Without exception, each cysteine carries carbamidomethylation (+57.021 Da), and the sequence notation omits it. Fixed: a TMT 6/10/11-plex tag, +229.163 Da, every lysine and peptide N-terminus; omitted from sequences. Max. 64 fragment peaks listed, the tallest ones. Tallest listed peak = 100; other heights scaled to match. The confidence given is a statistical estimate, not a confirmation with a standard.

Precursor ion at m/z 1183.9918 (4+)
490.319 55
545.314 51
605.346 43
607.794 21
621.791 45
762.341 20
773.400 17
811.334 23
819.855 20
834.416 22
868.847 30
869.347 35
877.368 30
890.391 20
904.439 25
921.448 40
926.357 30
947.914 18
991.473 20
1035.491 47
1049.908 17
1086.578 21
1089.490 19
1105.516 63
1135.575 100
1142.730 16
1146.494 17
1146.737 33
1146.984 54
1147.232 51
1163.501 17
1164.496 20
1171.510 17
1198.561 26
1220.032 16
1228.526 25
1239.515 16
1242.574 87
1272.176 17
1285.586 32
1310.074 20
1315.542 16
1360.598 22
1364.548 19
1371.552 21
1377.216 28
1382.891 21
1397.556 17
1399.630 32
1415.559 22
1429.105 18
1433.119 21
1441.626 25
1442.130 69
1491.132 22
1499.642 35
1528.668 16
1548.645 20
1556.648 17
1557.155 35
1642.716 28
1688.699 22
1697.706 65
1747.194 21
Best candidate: SIDNNMSNHPS[+79.9663]DDDYTYNYGNINHNENSYNSNDDNK, 0.99
Modifications: phosphorylation on S11; Theoretical neutral mass: 4731.9360 Da; Precursor error: +0.4 ppm; Bond coverage: 21 of 35; Species: Plasmodium falciparum; Neutral mass: 4731.938 Da; Order not shown by the fragments: S1-D3, P10-D12, Y15-Y19, G20-N23, N32-D33, N35-K36
Fragment matches:
1242.57,b9
1442.13,y22²⁺ iso1
1105.52,b8
490.32,y2
545.31,b3
1035.49,y7
621.79,b9²⁺
605.35,y3
921.45,y6
869.35,b13²⁺ iso1
1557.16,y24²⁺ iso1
1285.59,y9
1399.63,y10
868.85,b13²⁺
877.37,b14-H3PO4²⁺
926.36,b14²⁺
1642.72,y12
1198.56,y8
1441.63,y22²⁺
904.44,b6
811.33,b12²⁺
834.42,y5
1433.12,y22-NH3²⁺
819.86,b13-H3PO4²⁺
762.34,b12-H3PO4²⁺
890.39,y13²⁺
991.47,b7
1089.49,y17²⁺
1049.91,b16-NH3²⁺
773.40,b5
1556.65,y24²⁺
1528.67,y11

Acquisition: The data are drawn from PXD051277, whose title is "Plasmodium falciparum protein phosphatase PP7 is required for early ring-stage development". Organism: Plasmodium falciparum 3D7. Sample conditions: strain: 3D7 DiCre PP7-HA:loxP; material: schizonts (saponin-lysed parasite pellet); medium: RPMI 1640 with Albumax II in human erythrocytes; extract: SMOAC phosphopeptide enrichment, basic reversed-phase fractionation; tmt channels: vehicle (DMSO) vs rapamycin-induced PP7 disruption, 5 each; fraction: fraction 4. Enzyme: trypsin. Fragmentation: CID; instrument: Orbitrap Eclipse.